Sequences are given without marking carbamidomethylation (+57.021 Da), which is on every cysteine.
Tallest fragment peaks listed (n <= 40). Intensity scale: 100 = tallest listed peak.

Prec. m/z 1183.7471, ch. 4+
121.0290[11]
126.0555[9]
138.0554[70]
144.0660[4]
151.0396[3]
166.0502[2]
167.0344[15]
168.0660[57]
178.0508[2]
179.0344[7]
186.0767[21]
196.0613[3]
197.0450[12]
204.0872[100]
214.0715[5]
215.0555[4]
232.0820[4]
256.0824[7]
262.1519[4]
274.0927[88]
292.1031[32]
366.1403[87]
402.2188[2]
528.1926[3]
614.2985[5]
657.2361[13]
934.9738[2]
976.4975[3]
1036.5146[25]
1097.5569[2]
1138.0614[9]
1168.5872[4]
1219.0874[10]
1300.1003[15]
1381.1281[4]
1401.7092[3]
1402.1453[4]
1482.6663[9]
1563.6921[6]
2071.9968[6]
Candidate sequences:
1. KLCPDCPLLAPLN(+2861.00)DSR picked at isotope +2 | fairly confident
Chemical formula: C188H309N31O104S2; Share of listed intensity explained: 83%; Backbone bonds with an ion: 5 of 15; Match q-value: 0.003; Protein match: Alpha-2-HS-glycoprotein (AHSG, P12763); Taxon: Bos taurus; Measured neutral mass: 4730.959 Da (M+2 peak); Residues the ladder does not order: K1-C3, P4-D5, C6-L9, P11-D14, S15-R16
Annotation: 262.1519 y2 | 402.2188 b3 | 614.2985 b5 | 1097.5569 b9 | 1168.5872 b10 | 138.0554 oxonium HexNAc fragment | 144.0660 oxonium HexNAc fragment | 168.0660 oxonium HexNAc-2H2O | 186.0767 oxonium HexNAc-H2O | 204.0872 oxonium HexNAc | 274.0927 oxonium NeuAc-H2O | 292.1031 oxonium NeuAc | 366.1403 oxonium HexHexNAc | 528.1926 oxonium Hex2HexNAc | 657.2361 oxonium HexHexNAcNeuAc | 934.9738 Y0++ | 1036.5146 Y1++ | 1138.0614 Y2++ | 1219.0874 Y3++ | 1300.1003 Y4++ | 1381.1281 Y5++

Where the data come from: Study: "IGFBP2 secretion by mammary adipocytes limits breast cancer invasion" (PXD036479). The sample was prepared from Homo sapiens. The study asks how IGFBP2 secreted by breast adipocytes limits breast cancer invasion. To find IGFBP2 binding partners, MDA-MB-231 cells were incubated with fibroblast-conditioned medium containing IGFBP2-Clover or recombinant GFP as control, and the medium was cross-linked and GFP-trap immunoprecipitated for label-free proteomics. Sample details: material: conditioned medium; extract: GFP-trap immunoprecipitation after DTBP cross-linking. Protein digestion was performed with trypsin. Tandem mass spectra were obtained on Q Exactive HF by means of HCD fragmentation.